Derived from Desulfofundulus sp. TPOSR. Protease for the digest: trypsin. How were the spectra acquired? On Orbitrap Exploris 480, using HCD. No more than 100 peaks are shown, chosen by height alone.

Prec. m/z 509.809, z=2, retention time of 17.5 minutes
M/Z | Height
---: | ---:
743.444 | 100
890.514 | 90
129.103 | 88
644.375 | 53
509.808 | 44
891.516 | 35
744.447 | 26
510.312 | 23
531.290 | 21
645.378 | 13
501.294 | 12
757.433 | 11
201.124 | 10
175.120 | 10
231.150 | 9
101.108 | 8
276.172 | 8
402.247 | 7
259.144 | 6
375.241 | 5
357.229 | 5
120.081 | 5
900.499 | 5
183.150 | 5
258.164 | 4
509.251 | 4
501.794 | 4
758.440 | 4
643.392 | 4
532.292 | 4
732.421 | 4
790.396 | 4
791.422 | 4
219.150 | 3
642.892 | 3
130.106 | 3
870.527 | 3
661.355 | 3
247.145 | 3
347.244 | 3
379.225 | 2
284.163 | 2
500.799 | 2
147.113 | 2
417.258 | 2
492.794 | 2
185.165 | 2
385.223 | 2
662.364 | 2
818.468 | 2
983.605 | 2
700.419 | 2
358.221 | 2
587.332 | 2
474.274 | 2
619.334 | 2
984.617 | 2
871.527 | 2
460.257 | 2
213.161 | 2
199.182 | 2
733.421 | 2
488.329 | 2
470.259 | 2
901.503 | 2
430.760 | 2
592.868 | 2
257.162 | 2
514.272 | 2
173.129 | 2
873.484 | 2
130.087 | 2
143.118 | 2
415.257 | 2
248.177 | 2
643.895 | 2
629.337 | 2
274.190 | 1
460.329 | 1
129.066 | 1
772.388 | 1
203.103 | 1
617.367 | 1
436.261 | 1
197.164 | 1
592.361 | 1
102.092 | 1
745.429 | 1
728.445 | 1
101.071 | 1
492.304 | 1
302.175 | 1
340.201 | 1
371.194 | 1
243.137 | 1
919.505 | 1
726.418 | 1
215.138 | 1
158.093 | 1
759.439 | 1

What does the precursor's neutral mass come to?
The value is 1017.603 Da, the product of (m/z − 1.00728) and 2.

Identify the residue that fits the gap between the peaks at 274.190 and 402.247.
The peaks are 128.057 apart, matching glutamine (Q) with residue mass 128.059.

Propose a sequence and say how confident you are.
- KFVIEQVR	0.99

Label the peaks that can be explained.
y1 (175.120), y2 (274.190), y3 (402.247), y4 (531.290), y5 (644.375), y6 (743.444), y7 (890.514), b2 (276.172), b3 (375.241), b4 (488.329), b5 (617.367), b6 (745.429), y1-NH3 (158.093), y2-NH3 (257.162), y3-NH3 (385.223), y6-NH3 (726.418), y7-NH3 (873.484), b2-H2O (258.164), b2-NH3 (259.144), b3-H2O (357.229), a1 (101.108), a2 (248.177), a3 (347.244), a4 (460.329), parent-H2O++ (500.799), parent-NH3++ (501.294), parent++ (509.808), internal VI-CO (185.165), internal VI (213.161), internal IE-CO (215.138), internal FV-CO (219.150), internal IE (243.137), internal FV (247.145), internal IEQ (371.194), immonium Q (101.071), immonium F (120.081), parent-NH3++ isotope (501.794), parent++ isotope (510.312), y4 isotope (532.292), y5 isotope (645.378), y6 isotope (744.447), y7 isotope (891.516)

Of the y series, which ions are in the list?
y1, y2, y3, y4, y5, y6 and y7.